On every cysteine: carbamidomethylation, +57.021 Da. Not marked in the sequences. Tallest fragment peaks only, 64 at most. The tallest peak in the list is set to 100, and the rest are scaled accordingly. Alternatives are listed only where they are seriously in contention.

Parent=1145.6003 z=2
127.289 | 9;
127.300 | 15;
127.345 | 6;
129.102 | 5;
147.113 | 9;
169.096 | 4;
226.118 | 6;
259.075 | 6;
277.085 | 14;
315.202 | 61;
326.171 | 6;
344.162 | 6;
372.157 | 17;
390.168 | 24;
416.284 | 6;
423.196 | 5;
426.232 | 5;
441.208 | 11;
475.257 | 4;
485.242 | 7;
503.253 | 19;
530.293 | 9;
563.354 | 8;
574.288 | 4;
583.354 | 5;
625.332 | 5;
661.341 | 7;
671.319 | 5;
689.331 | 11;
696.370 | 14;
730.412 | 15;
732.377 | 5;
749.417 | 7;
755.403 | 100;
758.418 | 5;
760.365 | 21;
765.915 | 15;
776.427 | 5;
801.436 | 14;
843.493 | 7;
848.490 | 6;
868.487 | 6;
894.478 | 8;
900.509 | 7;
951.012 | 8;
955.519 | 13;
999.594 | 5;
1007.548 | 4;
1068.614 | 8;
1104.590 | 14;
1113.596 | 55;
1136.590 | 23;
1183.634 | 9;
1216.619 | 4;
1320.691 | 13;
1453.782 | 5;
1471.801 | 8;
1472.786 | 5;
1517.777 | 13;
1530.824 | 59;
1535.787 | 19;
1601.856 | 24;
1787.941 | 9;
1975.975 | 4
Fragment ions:
  147.113 y1 +K
  315.202 y3 +PA
  530.293 y5 +SQ
  755.403 y7 +PQ
  868.487 y8 +I
  955.519 y9 +S
  1183.634 y11 +DI
  1320.691 y12 +H
  1530.824 y14 +PI
  765.915 y14^2+
  1601.856 y15 +A
  801.436 y15^2+
  1787.941 y16 +W
  894.478 y16^2+
  951.012 y17^2+ +L
  1007.548 y18^2+ +I
  277.085 b2 +EM[+15.9949]
  390.168 b3 +I
  503.253 b4 +L
  689.331 b5 +W
  760.365 b6 +A
  1535.787 b13
  1975.975 b17
  129.102 y1-H2O
  426.232 y4-NH3
  259.075 b2-H2O
  326.171 b3-CH4SO
  372.157 b3-H2O
  485.242 b4-H2O
  625.332 b5-CH4SO
  671.319 b5-H2O
  696.370 b6-CH4SO
  1517.777 b13-H2O
  475.257 a4
  661.341 a5
  732.377 a6
  1113.596 p-CH4SO^2+
  1136.590 p-H2O^2+
  169.096 internal AP
  226.118 internal PQ
  441.208 internal PQSQ
Suggested sequence: EM[+15.9949]ILWAPIHDISIPQSQPAK (secure)
Mods: oxidation on M2 | Elemental formula: C104H164N26O30S | Calculated monoisotopic mass: 2289.1827 Da | Mass error: +1.4 ppm | Share of listed intensity explained: 80% | Cleavages seen: 13 of 19 | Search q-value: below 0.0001

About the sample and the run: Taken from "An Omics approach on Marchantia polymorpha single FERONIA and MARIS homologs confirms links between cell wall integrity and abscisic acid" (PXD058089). Sample origin: Marchantia polymorpha. Experimental condition: run type: fraction series; material: thallus with rhizoids; pooled conditions: Tak-1, Tak-2, Mpfer-1, Mpmri-1; extract: strong cation exchange fractionation; fraction: SCX fraction 8. Proteolysis: trypsin. The peptide ions were fragmented by HCD; the mass spectrometer was Q Exactive Plus.